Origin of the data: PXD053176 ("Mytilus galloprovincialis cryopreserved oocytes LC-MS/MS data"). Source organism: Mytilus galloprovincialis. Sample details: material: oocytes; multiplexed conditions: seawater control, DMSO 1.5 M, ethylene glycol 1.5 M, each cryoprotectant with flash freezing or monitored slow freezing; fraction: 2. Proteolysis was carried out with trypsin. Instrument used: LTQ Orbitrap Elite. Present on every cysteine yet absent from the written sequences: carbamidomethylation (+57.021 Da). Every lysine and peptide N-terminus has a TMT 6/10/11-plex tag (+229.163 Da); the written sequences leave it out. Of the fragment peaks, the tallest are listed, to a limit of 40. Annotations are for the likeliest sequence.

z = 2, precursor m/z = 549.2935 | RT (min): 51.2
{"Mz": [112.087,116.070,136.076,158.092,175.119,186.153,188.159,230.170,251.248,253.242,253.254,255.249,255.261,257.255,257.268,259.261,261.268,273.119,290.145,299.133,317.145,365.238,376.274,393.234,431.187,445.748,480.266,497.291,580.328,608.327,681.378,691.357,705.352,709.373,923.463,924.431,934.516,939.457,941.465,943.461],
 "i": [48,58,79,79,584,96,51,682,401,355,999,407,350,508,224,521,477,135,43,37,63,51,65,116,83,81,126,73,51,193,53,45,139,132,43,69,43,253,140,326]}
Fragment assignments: 175.119 -> y1 +R | 290.145 -> y2 +D | 705.352 -> y6 | 393.234 -> b1 +Y | 480.266 -> b2 +S | 608.327 -> b3 +Q | 709.373 -> b4 +T | 923.463 -> b6 +VD | 158.092 -> y1-NH3 | 273.119 -> y2-NH3 | 691.357 -> b4-H2O | 365.238 -> a1 | 580.328 -> a3 | 681.378 -> a4 | 299.133 -> internal SQT-H2O | 317.145 -> internal SQT | 112.087 -> R-NH3 immonium | 136.076 -> Y immonium | 230.170 -> whole tag
Putative IDs:
* YSQTVDR (prob. 0.99)
PTMs: only the fixed ones; Chemical formula: C44[13C]4H77N12[15N]O16; Theoretical neutral mass: 1096.5716 Da; Share of listed intensity explained: 33%; Precursor neutral mass: 1096.572 Da; Order not shown by the fragments: none